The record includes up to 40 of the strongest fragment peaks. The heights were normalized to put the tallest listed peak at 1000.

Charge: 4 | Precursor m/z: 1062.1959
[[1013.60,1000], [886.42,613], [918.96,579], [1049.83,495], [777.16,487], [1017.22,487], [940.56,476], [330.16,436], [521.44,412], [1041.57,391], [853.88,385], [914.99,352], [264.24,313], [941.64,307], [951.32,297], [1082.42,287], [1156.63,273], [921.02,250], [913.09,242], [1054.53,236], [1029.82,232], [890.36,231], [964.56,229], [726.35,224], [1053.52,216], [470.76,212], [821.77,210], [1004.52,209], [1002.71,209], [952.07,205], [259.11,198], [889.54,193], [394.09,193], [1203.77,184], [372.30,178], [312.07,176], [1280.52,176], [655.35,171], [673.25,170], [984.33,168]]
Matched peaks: none made
Leading candidate: no peptide assigned
Measured neutral mass: 4244.754 Da

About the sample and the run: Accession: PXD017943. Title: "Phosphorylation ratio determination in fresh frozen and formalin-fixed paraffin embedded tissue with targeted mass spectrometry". Sample source (organism): Homo sapiens. Conditions of this sample: material: formalin-fixed paraffin-embedded brain tissue; clinical group: glioblastoma multiforme. Which instrument? Orbitrap Fusion Lumos. Fragment m/z values are accurate only to about 0.5.